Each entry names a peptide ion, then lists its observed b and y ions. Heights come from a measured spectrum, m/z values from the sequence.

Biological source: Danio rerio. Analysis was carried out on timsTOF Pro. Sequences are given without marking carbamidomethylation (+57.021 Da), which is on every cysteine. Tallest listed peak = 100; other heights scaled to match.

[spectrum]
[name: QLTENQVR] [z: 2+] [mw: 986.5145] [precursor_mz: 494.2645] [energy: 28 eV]
"m/e","RA","label"
"242.150","13","b2"
"274.187","10","y2"
"343.198","18","b3"
"402.246","16","y3"
"472.240","9","b4"
"516.289","100","y4"
"645.331","62","y5"
"714.342","13","b6"
"746.379","89","y6"
"813.410","3","b7"
"859.463","29","y7"

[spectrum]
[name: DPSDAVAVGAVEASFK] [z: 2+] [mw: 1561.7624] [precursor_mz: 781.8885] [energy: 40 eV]
"m/e","RA","label"
"294.181","22","y2"
"300.119","34","b3"
"381.213","31","y3"
"415.146","20","b4"
"452.250","26","y4"
"486.183","100","b5"
"581.293","30","y5"
"585.251","49","b6"
"656.289","15","b7"
"680.361","24","y6"
"751.398","5","y7"
"755.357","23","b8"
"808.420","36","y8"
"812.378","14","b9"
"883.416","10","b10"
"907.488","26","y9"
"978.525","50","y10"
"1077.594","25","y11"
"1148.631","26","y12"
"1263.658","14","y13"

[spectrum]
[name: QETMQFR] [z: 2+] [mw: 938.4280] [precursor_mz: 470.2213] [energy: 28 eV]
"m/e","RA","label"
"258.108","9","b2"
"322.187","10","y2"
"359.156","10","b3"
"450.246","100","y3"
"490.197","6","b4"
"581.286","42","y4"
"618.255","2","b5"
"682.334","43","y5"
"765.324","2","b6"
"811.377","11","y6"

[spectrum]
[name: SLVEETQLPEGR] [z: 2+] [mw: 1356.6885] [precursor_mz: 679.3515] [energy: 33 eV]
"m/e","RA","label"
"201.123","11","b2"
"232.140","6","y2"
"300.192","10","b3"
"361.183","14","y3"
"429.234","11","b4"
"458.236","100","y4"
"558.277","13","b5"
"571.320","24","y5"
"659.325","3","b6"
"699.378","17","y6"
"787.383","12","b7"
"800.426","33","y7"
"900.467","6","b8"
"929.469","13","y8"
"997.520","2","b9"
"1058.511","19","y9"
"1157.580","29","y10"

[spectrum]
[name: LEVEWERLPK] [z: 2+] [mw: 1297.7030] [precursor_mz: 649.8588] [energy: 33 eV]
"m/e","RA","label"
"243.134","56","b2"
"244.166","18","y2"
"342.202","10","b3"
"357.250","16","y3"
"471.245","3","b4"
"513.351","48","y4"
"642.393","47","y5"
"657.324","2","b5"
"786.367","7","b6"
"828.473","100","y6"
"942.468","19","b7"
"957.515","95","y7"
"1055.552","29","b8"
"1056.584","59","y8"
"1185.626","6","y9"

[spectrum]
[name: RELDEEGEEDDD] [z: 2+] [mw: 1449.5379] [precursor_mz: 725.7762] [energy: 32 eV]
"m/e","RA","label"
"249.072","19","y2"
"286.151","14","b2"
"364.099","60","y3"
"399.235","20","b3"
"493.141","28","y4"
"514.262","28","b4"
"622.184","7","y5"
"643.305","78","b5"
"679.205","24","y6"
"772.347","100","b6"
"808.248","15","y7"
"829.369","34","b7"
"937.291","18","y8"
"958.411","48","b8"
"1052.318","7","y9"
"1087.454","27","b9"
"1202.481","31","b10"
"1317.508","5","b11"

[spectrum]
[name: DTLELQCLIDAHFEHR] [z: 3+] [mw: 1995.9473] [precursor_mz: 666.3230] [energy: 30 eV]
"m/e","RA","label"
"312.178","75","y2"
"363.178","20","y5++"
"441.220","69","y3"
"456.210","41","y7++"
"459.209","60","b4"
"512.752","86","y8++"
"569.294","100","y9++"
"572.293","9","b5"
"588.289","29","y4"
"649.309","52","y10++"
"700.351","43","b6"
"713.338","29","y11++"
"725.348","68","y5"
"769.880","65","y12++"
"796.385","21","y6"
"834.402","31","y13++"
"890.944","9","y14++"
"911.412","45","y7"
"1024.496","11","y8"
"1137.580","9","y9"

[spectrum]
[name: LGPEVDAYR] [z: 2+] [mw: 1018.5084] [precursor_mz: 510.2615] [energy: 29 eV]
"m/e","RA","label"
"268.166","22","b3"
"338.182","27","y2"
"397.208","29","b4"
"409.219","100","y3"
"496.277","27","b5"
"524.246","87","y4"
"623.315","73","y5"
"752.357","57","y6"
"849.410","15","y7"
"906.432","54","y8"

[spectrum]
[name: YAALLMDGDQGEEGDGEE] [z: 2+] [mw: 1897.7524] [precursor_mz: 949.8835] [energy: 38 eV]
"m/e","RA","label"
"235.108","40","b2"
"277.103","51","y2"
"306.145","43","b3"
"334.124","25","y3"
"419.229","49","b4"
"449.151","21","y4"
"506.173","100","y5"
"532.313","24","b5"
"635.216","11","y6"
"663.353","55","b6"
"778.380","20","b7"
"821.280","10","y8"
"835.402","9","b8"
"949.338","24","y9"
"950.429","35","b9"
"1078.487","22","b10"
"1121.386","28","y11"
"1236.413","10","y12"
"1367.454","20","y13"
"1480.538","28","y14"

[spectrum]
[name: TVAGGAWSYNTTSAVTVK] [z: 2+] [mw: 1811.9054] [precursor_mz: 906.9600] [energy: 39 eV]
"m/e","RA","label"
"201.123","25","b2"
"246.181","22","y2"
"272.160","46","b3"
"329.182","34","b4"
"347.229","25","y3"
"386.203","35","b5"
"446.297","44","y4"
"457.241","23","b6"
"517.334","32","y5"
"604.366","15","y6"
"643.320","100","b7"
"705.414","42","y7"
"730.352","16","b8"
"806.462","26","y8"
"893.415","14","b9"
"920.505","53","y9"
"1007.458","6","b10"
"1083.568","23","y10"
"1108.506","14","b11"
"1170.600","56","y11"
"1209.553","5","b12"
"1356.679","6","y12"
"1427.717","6","y13"
"1466.691","12","b15"
"1541.759","5","y15"

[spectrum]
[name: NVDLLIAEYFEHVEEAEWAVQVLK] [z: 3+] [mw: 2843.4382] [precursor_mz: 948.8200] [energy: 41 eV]
"m/e","RA","label"
"214.119","17","b2"
"260.197","18","y2"
"329.146","100","b3"
"359.265","26","y3"
"442.230","75","b4"
"487.324","34","y4"
"555.314","54","b5"
"586.392","20","y5"
"586.819","16","y10++"
"657.429","19","y6"
"668.398","58","b6"
"700.875","19","y12++"
"739.435","16","b7"
"769.404","14","y13++"
"833.925","9","y14++"
"843.509","8","y7"
"868.477","13","b8"
"901.436","10","b15++"
"907.460","16","y15++"
"936.954","13","b16++"
"972.551","12","y8"
"988.991","27","y16++"
"1043.588","8","y9"
"1053.513","11","y17++"
"1089.031","43","y18++"
"1130.034","9","b19++"
"1145.573","25","y19++"
"1172.631","3","y10"
"1202.115","16","y20++"
"1258.657","13","y21++"
"1301.674","8","y11"
"1316.171","18","y22++"
"1537.801","3","y13"